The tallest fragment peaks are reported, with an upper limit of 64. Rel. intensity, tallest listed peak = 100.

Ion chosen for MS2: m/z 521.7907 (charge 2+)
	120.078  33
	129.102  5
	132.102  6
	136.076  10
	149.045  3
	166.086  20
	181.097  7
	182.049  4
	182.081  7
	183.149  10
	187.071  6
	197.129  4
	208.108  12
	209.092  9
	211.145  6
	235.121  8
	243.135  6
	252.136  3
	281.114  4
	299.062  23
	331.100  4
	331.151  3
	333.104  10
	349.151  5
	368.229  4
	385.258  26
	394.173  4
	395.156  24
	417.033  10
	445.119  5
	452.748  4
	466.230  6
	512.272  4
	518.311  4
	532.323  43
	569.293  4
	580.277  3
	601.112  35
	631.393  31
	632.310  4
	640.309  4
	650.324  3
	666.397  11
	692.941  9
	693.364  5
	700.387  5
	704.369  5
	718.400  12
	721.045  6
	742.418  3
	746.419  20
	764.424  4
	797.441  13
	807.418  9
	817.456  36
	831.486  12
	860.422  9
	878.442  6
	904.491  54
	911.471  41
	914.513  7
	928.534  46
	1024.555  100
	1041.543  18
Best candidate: QPADVFPRL (0.99)
Modified residues: none | Precursor error: +5.9 ppm | Share of listed intensity explained: 31% | Backbone bonds with an ion: 7 of 8 | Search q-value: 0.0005 | Residues the ladder does not order: P7-R8
Peak identities: 132.102 [y1] | 208.108 [b2-H2O] | 209.092 [b2-NH3] | 368.229 [y3-NH3] | 385.258 [y3] | 394.173 [b4-H2O] | 395.156 [b4-NH3] | 532.323 [y4] | 631.393 [y5] | 640.309 [b6-H2O] | 746.419 [y6] | 817.456 [y7] | 911.471 [b8] | 914.513 [y8]

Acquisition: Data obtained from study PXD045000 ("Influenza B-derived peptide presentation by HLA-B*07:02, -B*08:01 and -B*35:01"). The origin of the sample is Homo sapiens. Sample details: strain: C1R.B*35:01; material: B-lymphoblastoid cells; genotype: transfected with HLA-B*35:01; treatment: uninfected; extract: HLA class I peptides immunopurified with W6/32 antibody; fraction: pool 4. No enzymatic digestion preceded the measurement of these peptides. Mass spectrometer: Q Exactive.